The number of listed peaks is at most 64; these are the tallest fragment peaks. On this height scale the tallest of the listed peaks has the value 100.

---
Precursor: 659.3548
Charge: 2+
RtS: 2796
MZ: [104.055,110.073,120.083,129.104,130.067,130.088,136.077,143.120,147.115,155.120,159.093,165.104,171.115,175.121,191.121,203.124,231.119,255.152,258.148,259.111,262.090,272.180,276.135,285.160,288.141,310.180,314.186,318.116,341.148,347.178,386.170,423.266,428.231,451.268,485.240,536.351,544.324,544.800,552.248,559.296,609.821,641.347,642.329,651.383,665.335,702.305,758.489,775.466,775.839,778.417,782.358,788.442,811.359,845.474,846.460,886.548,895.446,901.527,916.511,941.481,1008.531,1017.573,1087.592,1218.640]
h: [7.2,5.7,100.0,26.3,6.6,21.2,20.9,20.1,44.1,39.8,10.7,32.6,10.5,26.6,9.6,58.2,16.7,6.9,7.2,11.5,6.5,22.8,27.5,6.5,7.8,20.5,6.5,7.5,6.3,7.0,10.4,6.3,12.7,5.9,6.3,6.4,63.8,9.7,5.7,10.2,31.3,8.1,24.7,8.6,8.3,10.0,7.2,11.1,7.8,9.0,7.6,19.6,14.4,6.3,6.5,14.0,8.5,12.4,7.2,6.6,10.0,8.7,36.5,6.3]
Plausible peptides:
* VMGELHDILYK [0.99]
PTMs: none | Theoretical neutral mass: 1316.6799 Da | Precursor mass error: +11.5 ppm | Bonds covered: 10 of 10 | Measured neutral mass: 1316.695 Da | Order taken from the database: none
Ion assignments:
mz,ion
147.115,y1
310.180,y2
423.266,y3
536.351,y4
651.383,y5
788.442,y6
901.527,y7
451.268,y7^2
1087.592,y9
1218.640,y10
609.821,y10^2
231.119,b2
288.141,b3
782.358,b7
895.446,b8
1008.531,b9
129.104,y1-H2O
130.088,y1-NH3
203.124,a2
318.116,internal-MGE
104.055,imm M
110.073,imm H
136.077,imm Y

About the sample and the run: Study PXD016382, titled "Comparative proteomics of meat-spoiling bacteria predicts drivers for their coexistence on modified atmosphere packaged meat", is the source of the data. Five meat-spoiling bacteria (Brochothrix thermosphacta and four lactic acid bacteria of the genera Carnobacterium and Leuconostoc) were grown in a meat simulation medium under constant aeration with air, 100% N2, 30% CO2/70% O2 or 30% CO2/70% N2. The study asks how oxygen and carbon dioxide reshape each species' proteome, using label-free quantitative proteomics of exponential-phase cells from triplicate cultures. Sample conditions: material: bacterial cells; medium: meat simulation medium; time: exponential growth phase. The digest was prepared with trypsin. Fragmentation by HCD; spectra measured on Q Exactive HF-X.